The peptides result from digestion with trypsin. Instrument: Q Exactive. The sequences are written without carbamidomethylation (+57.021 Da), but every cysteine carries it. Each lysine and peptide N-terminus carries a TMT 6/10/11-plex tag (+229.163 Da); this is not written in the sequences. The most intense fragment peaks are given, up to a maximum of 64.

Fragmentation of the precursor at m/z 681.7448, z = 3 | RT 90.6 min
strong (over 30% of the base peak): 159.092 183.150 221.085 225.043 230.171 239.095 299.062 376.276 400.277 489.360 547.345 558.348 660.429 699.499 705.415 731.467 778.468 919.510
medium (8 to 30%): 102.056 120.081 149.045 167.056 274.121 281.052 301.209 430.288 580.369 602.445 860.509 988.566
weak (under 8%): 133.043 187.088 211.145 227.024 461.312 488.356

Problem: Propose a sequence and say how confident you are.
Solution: AVFLAEQENIPILK
ID confidence: firm

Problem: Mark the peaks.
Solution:
376.276,y1
489.360,y2
602.445,y3
699.499,y4
301.209,b1
400.277,b2
547.345,b3
660.429,b4
731.467,b5
860.509,b6
988.566,b7
183.150,int IP-28
211.145,int IP
102.056,imm E
120.081,imm F
230.171,tag ion
Likely co-fragmented peptide: SIQFVDWCPTGFK, charge 3, m/z 681.69; its peaks: b2 430.288, b3 558.348, y3 580.369, b4 705.415, y5 778.468, b6 919.510